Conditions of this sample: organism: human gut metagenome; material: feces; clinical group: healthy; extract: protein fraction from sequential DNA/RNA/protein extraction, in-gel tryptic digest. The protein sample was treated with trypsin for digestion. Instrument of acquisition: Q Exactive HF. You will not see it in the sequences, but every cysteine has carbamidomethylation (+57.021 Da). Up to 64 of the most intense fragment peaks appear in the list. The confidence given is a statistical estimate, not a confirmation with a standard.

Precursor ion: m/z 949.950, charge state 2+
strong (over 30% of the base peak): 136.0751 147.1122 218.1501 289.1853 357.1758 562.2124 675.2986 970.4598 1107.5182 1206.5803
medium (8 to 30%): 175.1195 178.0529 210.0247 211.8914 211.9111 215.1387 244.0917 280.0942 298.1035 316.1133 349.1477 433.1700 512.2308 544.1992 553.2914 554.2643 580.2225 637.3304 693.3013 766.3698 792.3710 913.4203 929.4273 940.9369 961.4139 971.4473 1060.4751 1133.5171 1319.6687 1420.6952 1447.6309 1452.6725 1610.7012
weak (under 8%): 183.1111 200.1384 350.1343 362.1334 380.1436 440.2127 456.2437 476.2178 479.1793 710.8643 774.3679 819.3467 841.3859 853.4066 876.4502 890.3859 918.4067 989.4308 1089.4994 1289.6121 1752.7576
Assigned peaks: {"136.0751": "imm(Y)", "147.1122": "y1", "200.1384": "y2-18", "215.1387": "int TI", "218.1501": "y2", "289.1853": "y3", "298.1035": "b3-18", "316.1133": "b3", "349.1477": "int ANY", "350.1343": "int ADY", "362.1334": "int DYT-18", "380.1436": "int DYT", "479.1793": "b4", "554.2643": "y10(2+)", "562.2124": "b5-18", "580.2225": "b5", "637.3304": "y6", "675.2986": "b6-18", "693.3013": "b6", "710.8643": "y13(2+)", "766.3698": "y7", "774.3679": "b7-18", "792.3710": "b7", "841.3859": "b15(2+)", "929.4273": "b8", "940.9369": "p-18(2+)", "970.4598": "y9", "1089.4994": "y10-18", "1107.5182": "y10", "1133.5171": "b10", "1206.5803": "y11", "1319.6687": "y12", "1420.6952": "y13", "1447.6309": "b13", "1610.7012": "b14", "1752.7576": "b16"}
Sequence: EADYTIVHGFEANYAAK
Chance of being right: 0.99
Modified residues: none
Monoisotopic mass: 1897.8846 Da
Cleavages seen: 12 of 16